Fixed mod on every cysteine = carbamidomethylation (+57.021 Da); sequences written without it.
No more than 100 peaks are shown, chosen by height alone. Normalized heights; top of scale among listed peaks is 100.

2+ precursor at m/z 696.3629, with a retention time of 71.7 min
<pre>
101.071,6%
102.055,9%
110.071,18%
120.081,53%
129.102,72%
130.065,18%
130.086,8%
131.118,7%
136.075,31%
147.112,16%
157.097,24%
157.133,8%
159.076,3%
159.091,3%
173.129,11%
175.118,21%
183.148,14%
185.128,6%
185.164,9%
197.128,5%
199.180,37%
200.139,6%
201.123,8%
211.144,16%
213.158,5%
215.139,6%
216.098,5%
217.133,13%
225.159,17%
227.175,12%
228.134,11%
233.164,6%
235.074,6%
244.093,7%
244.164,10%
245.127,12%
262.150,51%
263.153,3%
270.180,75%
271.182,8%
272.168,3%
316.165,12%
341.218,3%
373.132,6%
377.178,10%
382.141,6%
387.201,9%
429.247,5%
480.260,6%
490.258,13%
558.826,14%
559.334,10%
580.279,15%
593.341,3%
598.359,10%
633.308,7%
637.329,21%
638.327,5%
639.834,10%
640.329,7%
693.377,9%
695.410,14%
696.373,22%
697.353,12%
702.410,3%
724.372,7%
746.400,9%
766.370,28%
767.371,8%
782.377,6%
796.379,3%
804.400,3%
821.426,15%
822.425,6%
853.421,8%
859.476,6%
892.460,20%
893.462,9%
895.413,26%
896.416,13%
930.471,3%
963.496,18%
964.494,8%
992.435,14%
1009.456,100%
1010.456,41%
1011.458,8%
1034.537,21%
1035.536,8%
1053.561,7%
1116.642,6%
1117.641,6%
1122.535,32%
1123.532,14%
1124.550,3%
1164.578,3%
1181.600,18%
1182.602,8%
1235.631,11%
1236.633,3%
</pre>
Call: GVLINEEFLDSR, 99%
Mods: none
Monoisotopic mass: 1390.7092 Da
Share of listed intensity explained: 56%
Protein: Translation initiation factor eIF2B subunit epsilon (100124261, A0A7M7GI76)
Position in protein: 250-261
Taxon: Nasonia vitripennis
Measured neutral mass: 1390.711 Da
Order not fixed by the main ion series: G1-V2
Annotation: {"102.055": "imm E", "120.081": "imm F", "129.102": "a2", "157.097": "b2", "175.118": "y1", "185.164": "internal-VL-CO", "199.180": "internal-LI-CO", "200.139": "internal-IN-CO", "213.158": "internal-VL", "216.098": "internal-NE-CO", "227.175": "internal-LI", "228.134": "internal-IN", "244.093": "internal-NE", "245.127": "y2-NH3", "262.150": "y2", "263.153": "y2 isotope", "270.180": "b3", "271.182": "b3 isotope", "341.218": "internal-LIN", "373.132": "internal-NEE", "377.178": "y3", "490.258": "y4", "637.329": "y5", "638.327": "y5 isotope", "766.370": "y6", "767.371": "y6 isotope", "895.413": "y7", "896.416": "y7 isotope", "992.435": "y8-NH3", "1009.456": "y8", "1010.456": "y8 isotope", "1011.458": "y8 2nd isotope", "1122.535": "y9", "1123.532": "y9 isotope", "1235.631": "y10", "1236.633": "y10 isotope"}
Probable co-eluting peptide: KVAFTGSTEIGHLIMQAAGR, charge 3, m/z 696.37; its peaks: y6 633.308, y7 746.400, y8 859.476, y10 1053.561

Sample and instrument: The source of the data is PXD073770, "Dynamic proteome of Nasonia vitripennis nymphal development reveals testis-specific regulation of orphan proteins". Sample source (organism): Nasonia vitripennis. Protein digestion was performed with trypsin. Spectra were acquired on Q Exactive HF.